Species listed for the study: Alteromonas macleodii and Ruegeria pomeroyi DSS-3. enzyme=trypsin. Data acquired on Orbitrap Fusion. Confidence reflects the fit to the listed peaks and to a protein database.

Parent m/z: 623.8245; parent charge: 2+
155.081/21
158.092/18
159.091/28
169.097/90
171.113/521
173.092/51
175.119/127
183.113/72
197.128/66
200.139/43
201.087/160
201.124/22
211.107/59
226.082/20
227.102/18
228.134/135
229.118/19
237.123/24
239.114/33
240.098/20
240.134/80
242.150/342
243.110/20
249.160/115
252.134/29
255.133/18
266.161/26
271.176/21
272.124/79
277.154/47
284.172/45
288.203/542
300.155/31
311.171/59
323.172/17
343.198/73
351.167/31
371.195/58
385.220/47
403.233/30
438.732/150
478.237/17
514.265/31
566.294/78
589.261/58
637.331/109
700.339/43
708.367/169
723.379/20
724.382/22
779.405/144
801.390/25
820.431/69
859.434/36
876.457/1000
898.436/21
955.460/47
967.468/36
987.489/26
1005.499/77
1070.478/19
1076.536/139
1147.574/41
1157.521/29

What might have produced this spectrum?
VAAEPAAAYDLR
Estimated probability: 99%
Also possible: none in contention

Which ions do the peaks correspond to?
* 876.457 = y8
* 288.203 = y2
* 171.113 = b2
* 242.150 = b3
* 708.367 = y6
* 201.087 = internal AE
* 438.732 = y8²⁺
* 779.405 = y7
* 1076.536 = y10
* 175.119 = y1
* 637.331 = y5
* 169.097 = internal PA
* 240.134 = internal PAA
* 272.124 = internal AAE
* 566.294 = y4
* 1005.499 = y9
* 343.198 = a4
* 311.171 = internal PAAA
* 371.195 = b4
* 589.261 = internal PAAAYD
* 173.092 = internal AE-CO
* 385.220 = y3-H2O
* 1147.574 = y11
* 859.434 = y8-NH3
* 403.233 = y3
* 987.489 = y9-H2O
* 201.124 = internal DL-CO
* 271.176 = y2-NH3
* 229.118 = internal DL
* 158.092 = y1-NH3
* 227.102 = internal EP
Likely also present: LNLNQQSDGPTWETHK, 3+, precursor 623.30. Ions: b2 228.134, y2 284.172, y4 514.265, y5 700.339, y6 801.390, y7 898.436, y8 955.460, y10 1157.521